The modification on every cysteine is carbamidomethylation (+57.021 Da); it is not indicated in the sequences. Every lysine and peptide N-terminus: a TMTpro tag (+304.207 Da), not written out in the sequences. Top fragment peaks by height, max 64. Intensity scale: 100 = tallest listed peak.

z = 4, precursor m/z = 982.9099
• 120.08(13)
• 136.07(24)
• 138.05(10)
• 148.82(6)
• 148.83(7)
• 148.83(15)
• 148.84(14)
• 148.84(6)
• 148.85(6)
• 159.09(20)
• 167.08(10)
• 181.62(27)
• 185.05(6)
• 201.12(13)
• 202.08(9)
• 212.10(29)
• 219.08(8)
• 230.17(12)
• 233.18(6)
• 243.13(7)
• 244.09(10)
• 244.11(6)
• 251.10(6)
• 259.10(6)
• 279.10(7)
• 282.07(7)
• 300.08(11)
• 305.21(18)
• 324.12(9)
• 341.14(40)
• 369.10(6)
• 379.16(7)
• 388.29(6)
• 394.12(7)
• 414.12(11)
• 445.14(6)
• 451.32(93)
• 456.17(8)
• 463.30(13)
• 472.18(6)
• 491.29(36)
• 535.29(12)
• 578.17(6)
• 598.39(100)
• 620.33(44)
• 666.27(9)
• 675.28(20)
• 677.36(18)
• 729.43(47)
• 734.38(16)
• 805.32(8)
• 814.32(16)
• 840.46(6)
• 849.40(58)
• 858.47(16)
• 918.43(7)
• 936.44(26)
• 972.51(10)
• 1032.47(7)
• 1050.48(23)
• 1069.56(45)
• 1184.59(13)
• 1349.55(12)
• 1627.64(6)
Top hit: WEGGDSNS[Phospho]DDYDLESDMSNGWDPNEMFK
Est. probability: 98%
Modified residues: phosphorylation on S8
Elemental formula: C152[13C]14H237N36[15N]4O64PS2
Theoretical neutral mass: 3927.6050 Da
Precursor error: +1.4 ppm
Source protein: Ataxin-2-like protein (ATXN2L, Q8WWM7)
Order not fixed by the main ion series: S8-W21
Interpreted peaks: 451.32 = y1, 598.39 = y2, 729.43 = y3, 858.47 = y4, 972.51 = y5, 1069.56 = y6, 535.29 = y6++, 1184.59 = y7, 491.29 = b1, 620.33 = b2, 677.36 = b3, 734.38 = b4, 849.40 = b5, 936.44 = b6, 1050.48 = b7, 840.46 = y4-H2O, 918.43 = b6-H2O, 1032.47 = b7-H2O, 1349.55 = b10-H3PO4, 1627.64 = b12-H3PO4, 463.30 = a1, 202.08 = internal SN, 212.10 = internal PN, 219.08 = internal MS, 243.13 = internal LE, 244.09 = internal NE, 244.11 = internal GW, 251.10 = internal DY-CO, 259.10 = internal SNG, 279.10 = internal DY, 341.14 = internal PNE, 394.12 = internal DDY, 456.17 = internal DPNE, 472.18 = internal PNEM, 120.08 = imm. F, 136.07 = imm. Y, 159.09 = imm. W, 305.21 = cleaved tag

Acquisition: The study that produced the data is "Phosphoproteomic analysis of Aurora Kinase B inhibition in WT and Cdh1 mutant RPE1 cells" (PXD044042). Sample from Homo sapiens. Sample conditions: strain: RPE1; material: cells; tmt mix: wild type and Cdh1 mutant, barasertib and untreated. enzyme=trypsin. These are HCD spectra acquired on Orbitrap Eclipse.